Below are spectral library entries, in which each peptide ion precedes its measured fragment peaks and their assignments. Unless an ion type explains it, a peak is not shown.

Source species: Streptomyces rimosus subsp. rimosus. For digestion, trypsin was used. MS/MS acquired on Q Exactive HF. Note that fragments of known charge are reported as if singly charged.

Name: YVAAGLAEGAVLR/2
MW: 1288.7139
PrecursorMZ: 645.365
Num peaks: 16
102.056 81 imm. E
136.076 781 imm. Y
143.118 95 internal-VA-CO
171.113 121 internal-VA
175.119 339 y1
200.103 75 internal-AAG
235.145 910 a2
242.151 70 internal-VAA
263.139 561 b2
334.177 279 b3
515.332 267 y5
715.412 534 y7
828.496 141 y8
885.517 639 y9
956.555 402 y10
1027.591 999 y11
Match confidence: 99%

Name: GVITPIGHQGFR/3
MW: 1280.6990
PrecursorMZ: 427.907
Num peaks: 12
101.072 250 imm. Q
110.072 435 imm. H
120.081 182 imm. F
129.103 999 a2
157.098 160 b2
175.119 362 y1
322.667 84 y5^2
644.324 112 y5
701.349 866 y6
814.433 352 y7
911.485 813 y8
1012.531 225 y9
Match confidence: 99%

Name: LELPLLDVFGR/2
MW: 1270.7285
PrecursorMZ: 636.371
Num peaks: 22
102.056 20 imm. E
120.081 12 imm. F
175.119 32 y1
183.150 178 internal-LP-CO
211.145 159 internal-LP
215.140 291 a2
232.141 21 y2
243.135 589 b2
324.229 47 internal-LPL
356.219 25 b3
362.182 16 y3-NH3
379.209 46 y3
439.256 50 internal-PLLD
478.279 172 y4
538.322 19 internal-PLLDV
593.305 180 y5
706.389 294 y6
819.474 175 y7
899.503 23 y8-NH3
916.527 999 y8
1029.611 150 y9
1158.653 25 y10
Match confidence: 99%

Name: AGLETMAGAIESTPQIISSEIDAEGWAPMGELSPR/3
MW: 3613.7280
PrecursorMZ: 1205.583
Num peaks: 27
339.203 61 internal-PQI
359.205 120 y3
452.288 49 internal-PQII
472.292 64 y4
585.269 55 b6-H2O
656.312 78 b7-H2O
658.353 74 y6
674.319 68 b7
784.366 95 b9-H2O
802.378 160 b9
886.447 999 y8
897.458 62 b10-H2O
915.464 112 b10
957.486 591 y9
1044.504 85 b11
1131.547 47 b12
1143.564 215 y10
1200.587 497 y11
1214.575 102 b13-H2O
1232.590 51 b13
1329.632 159 b14
1400.667 108 y13
1457.694 46 b15
1515.695 206 y14
1570.782 87 b16
1628.778 86 y15
1931.898 46 y18
Match confidence: 99%

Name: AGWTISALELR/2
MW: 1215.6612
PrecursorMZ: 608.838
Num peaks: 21
84.045 47 imm. E-H2O
86.097 533 imm. L/I
129.066 50 b2
159.092 900 imm. W
175.119 198 y1
187.145 63 internal-TI-CO
197.129 72 internal-TI-H2O
215.140 40 internal-TI
244.110 77 internal-GW
288.135 60 internal-WT
288.203 213 y2
315.145 122 b3
398.182 150 b4-H2O
416.193 86 b4
417.249 60 y3
511.268 43 b5-H2O
530.330 104 y4
601.367 193 y5
688.399 999 y6
801.484 544 y7
902.533 609 y8
Match confidence: 99%